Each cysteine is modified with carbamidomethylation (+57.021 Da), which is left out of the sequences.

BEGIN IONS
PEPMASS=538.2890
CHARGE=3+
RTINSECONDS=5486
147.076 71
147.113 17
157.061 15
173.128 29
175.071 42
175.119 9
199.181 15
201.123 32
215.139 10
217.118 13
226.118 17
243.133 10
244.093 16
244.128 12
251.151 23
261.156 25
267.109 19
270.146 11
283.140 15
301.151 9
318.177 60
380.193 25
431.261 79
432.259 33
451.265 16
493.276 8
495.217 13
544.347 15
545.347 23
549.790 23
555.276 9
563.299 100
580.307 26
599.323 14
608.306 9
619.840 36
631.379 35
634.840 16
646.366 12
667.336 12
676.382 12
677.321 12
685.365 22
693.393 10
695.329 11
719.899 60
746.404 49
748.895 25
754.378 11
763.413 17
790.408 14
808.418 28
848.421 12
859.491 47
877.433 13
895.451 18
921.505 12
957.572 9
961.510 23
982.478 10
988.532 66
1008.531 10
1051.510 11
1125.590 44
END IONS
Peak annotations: y1 +K at 147.113 | y2 +N at 261.156 | y3 +G at 318.177 | y4 +L at 431.261 | y5 +I at 544.347 | y6 +S at 631.379 | y7 +D at 746.404 | y8 +I at 859.491 | y9 +E at 988.532 | y10 +H at 1125.590 | y10++ at 563.299 | y11++ +I at 619.840 | y12++ +I at 676.382 | y13++ +S at 719.899 | y14++ +S at 763.413 | b2 +SS at 175.071 | b7 at 754.378 | b9 +ID at 982.478 | y2-NH3 at 244.128 | y3-NH3 at 301.151 | b2-H2O at 157.061 | b3-H2O at 244.093 | b10-H2O at 1051.510 | a2 at 147.076 | SI-CO internal at 173.128 | SI internal at 201.123 | EI-CO internal at 215.139 | EI internal at 243.133 | IH internal at 251.151 | HE internal at 267.109 | IHE internal at 380.193 | SIIH internal at 451.265 | IIHE internal at 493.276 | HEID internal at 495.217
Hits:
1) SSSIIHEIDSILGNK, very high, 99%
Molecular formula: C69H117N19O25 | Monoisotopic mass: 1611.8468 Da | Mass error: -1.0 ppm | Bonds covered: 14 of 14 | Organism: Homo sapiens | Measured neutral mass: 1611.845 Da

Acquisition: The sample was obtained from Homo sapiens. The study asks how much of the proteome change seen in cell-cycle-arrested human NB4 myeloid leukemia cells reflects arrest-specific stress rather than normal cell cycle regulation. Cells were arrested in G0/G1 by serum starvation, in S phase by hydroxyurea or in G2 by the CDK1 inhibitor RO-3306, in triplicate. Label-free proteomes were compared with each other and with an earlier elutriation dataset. Urea lysis, TCEP/iodoacetamide, Lys-C then trypsin digestion, C18 desalting, hSAX fractionation pooled into 4 fractions; nanoLC C18 50 cm, 220 min gradient, Q Exactive Top10 HCD, label-free quantification. Conditions of this sample: strain: NB4; material: cells; medium: RPMI-1640; method: label-free nanoLC-MS/MS, Q Exactive, Top10 HCD. Fragmentation was carried out by HCD.